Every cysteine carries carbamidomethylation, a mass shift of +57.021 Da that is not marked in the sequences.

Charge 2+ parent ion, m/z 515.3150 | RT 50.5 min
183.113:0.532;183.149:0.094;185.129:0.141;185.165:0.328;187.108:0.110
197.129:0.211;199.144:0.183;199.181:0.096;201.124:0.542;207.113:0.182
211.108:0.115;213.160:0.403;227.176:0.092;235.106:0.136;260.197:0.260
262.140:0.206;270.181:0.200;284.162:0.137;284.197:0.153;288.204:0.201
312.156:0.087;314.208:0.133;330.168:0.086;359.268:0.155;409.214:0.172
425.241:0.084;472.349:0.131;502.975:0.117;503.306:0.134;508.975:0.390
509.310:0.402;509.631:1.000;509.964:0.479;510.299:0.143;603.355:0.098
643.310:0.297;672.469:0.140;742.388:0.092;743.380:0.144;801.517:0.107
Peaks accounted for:
260.197  y2+
359.268  y3+
472.349  y4+
672.469  y6+
801.517  y7+
211.108  b2-H2O+
201.124  a2+
330.168  a3+
Proposed sequence: EVESLLVLK (prob. 85%); or another sequence or form (prob. 15%)
Mods: none; Precursor neutral mass: 1028.615 Da; Residues the ladder does not order: E1-V2, S4-L5, L8-K9

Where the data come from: The sample: organism: Escherichia coli prey with Bdellovibrio bacteriovorus predator; strain: B. bacteriovorus HD100 Δbd0875 on E. coli S17-1; material: empty bdelloplasts enriched by Percoll gradient; genotype: predator deletion of bd0875 (MIDAS adhesin). Proteolysis: trypsin. Data were collected with HCD fragmentation on Q Exactive.